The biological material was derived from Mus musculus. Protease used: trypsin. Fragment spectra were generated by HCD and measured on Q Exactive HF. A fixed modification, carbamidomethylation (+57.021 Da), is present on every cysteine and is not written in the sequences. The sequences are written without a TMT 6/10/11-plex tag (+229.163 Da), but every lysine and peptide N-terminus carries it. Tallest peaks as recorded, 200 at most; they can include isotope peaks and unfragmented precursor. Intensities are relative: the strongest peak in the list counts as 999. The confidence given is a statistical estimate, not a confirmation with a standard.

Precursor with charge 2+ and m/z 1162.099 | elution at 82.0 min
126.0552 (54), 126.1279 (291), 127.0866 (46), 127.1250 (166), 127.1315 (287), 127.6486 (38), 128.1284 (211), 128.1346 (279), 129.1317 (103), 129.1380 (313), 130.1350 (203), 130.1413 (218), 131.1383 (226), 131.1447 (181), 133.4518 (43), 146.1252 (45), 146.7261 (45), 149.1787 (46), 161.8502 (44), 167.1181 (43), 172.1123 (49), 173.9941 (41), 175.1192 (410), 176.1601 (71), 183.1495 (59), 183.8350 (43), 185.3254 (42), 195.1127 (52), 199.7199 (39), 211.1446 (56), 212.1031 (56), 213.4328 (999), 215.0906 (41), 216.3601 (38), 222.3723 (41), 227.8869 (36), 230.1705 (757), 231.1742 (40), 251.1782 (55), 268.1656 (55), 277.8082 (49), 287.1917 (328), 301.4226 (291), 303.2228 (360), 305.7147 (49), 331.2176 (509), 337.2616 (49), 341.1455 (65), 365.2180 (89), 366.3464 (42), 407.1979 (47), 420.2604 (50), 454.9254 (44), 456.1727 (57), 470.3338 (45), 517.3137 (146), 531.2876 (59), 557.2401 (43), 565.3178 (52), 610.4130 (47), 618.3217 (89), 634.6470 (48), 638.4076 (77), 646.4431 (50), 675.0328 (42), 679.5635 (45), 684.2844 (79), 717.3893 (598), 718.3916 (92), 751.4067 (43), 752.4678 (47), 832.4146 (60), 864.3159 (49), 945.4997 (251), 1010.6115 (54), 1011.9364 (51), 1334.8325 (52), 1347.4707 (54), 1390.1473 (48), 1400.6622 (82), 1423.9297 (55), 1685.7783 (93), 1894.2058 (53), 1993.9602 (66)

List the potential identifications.
  TPPLGPMPNEDIDVSNLER	almost certain, 99%

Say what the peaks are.
126.1279: reporter
127.1250: reporter
127.1315: reporter
128.1284: reporter
128.1346: reporter
129.1317: reporter
129.1380: reporter
130.1350: reporter
130.1413: reporter
131.1383: reporter
131.1447: reporter
175.1192: y1
230.1705: whole tag
231.1742: whole tag+i
268.1656: PLG internal
303.2228: a1
331.2176: b1
341.1455: PNE internal
365.2180: PPLG internal
456.1727: PNED internal
531.2876: y4
610.4130: a4
618.3217: y5
638.4076: b4
684.2844: PNEDID internal
717.3893: y6
718.3916: y6+i
832.4146: y7
945.4997: y8
1400.6622: y12
1685.7783: y15

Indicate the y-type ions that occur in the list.
y1, y4, y5, y6, y7, y8, y12 and y15.

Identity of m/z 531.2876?
You are looking at y4 at m/z 531.2876, which corresponds to the last 4 residues (NLER), charge 1+.